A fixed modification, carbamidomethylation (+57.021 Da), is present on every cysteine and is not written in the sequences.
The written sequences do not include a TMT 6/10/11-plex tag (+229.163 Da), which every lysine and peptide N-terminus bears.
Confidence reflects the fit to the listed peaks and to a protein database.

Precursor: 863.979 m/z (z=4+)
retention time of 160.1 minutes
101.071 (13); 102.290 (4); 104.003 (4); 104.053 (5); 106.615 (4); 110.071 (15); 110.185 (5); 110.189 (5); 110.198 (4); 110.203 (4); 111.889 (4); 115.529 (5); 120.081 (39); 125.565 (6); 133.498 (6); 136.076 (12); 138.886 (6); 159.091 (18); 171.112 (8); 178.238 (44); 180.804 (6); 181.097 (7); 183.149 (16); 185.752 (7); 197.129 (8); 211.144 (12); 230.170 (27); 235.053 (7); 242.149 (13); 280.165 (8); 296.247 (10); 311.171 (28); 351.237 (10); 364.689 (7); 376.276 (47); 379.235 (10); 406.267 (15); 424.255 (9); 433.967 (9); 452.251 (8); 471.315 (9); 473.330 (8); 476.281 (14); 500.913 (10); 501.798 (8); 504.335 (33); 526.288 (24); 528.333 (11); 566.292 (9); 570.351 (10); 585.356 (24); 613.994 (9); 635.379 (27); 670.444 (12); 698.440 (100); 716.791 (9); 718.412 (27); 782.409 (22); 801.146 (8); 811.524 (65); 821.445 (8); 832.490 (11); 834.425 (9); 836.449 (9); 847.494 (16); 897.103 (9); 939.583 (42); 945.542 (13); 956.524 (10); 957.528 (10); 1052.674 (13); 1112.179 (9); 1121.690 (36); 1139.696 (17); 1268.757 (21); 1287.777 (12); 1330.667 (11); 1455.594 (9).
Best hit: LQGGLIQLSFPLSVEPTLGTYNIM(ox)MQK
Assignment confidence: fairly high, 95%
PTMs: oxidation on M24
Formula: C151[13C]8H260N34[15N]2O44S2
Monoisotopic mass: 3451.8865 Da
Cleavages seen: 13 of 26
Protein: Pregnancy zone protein-like (PZP, A0ABI7YCX2)
Protein's organism: Felis catus
Marked peaks:
| m/z | ion |
|---|---|
| 101.071 | Q immonium |
| 104.053 | M immonium |
| 120.081 | F immonium |
| 136.076 | Y immonium |
| 171.112 | int. GL |
| 183.149 | int. PL-CO |
| 211.144 | int. PL |
| 230.170 | whole tag |
| 242.149 | int. IQ |
| 376.276 | y1+ |
| 471.315 | b2+ |
| 504.335 | y2+ |
| 526.288 | int. PLSVE |
| 528.333 | b3+ |
| 585.356 | b4+ |
| 635.379 | y3+ |
| 670.444 | a5+ |
| 698.440 | b5+ |
| 718.412 | y4-CH4SO+ |
| 782.409 | y4+ |
| 811.524 | b6+ |
| 939.583 | b7+ |
| 945.542 | y6-CH4SO+ |
| 1052.674 | b8+ |
| 1121.690 | b9-H2O+ |
| 1139.696 | b9+ |
| 1268.757 | b10-H2O+ |
| 1330.667 | y9+ |

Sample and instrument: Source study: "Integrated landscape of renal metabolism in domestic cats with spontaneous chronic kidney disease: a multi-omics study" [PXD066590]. Species: Felis catus. Experimental condition: material: kidney medulla. Protein cleavage by trypsin. Run on Orbitrap Fusion Lumos.